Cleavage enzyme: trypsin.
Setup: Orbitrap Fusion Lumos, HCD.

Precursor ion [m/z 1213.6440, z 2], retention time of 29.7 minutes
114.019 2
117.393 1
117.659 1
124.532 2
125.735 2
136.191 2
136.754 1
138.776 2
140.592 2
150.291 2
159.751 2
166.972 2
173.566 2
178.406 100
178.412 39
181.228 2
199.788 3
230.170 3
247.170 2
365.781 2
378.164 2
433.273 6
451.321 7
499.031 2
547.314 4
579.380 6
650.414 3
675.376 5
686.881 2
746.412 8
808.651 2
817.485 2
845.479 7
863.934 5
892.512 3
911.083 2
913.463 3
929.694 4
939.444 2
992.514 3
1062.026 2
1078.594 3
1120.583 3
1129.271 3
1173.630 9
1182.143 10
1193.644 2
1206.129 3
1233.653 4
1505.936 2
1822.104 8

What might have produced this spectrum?
[TMTpro]-QNQAVM[Oxidation]QLDWNQAQK[TMTpro]
Posterior probability: 99%
Other possibilities: none found

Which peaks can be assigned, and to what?
b(1) at 433.27 | y(1) at 451.32 | b(2) at 547.31 | y(2) at 579.38 | y(3) at 650.41 | b(3) at 675.38 | b(4) at 746.41 | a(5) at 817.49 | b(5) at 845.48 | y(5) at 892.51 | b(6) at 992.51 | y(6) at 1078.59 | b(7) at 1120.58 | b(8) at 1233.65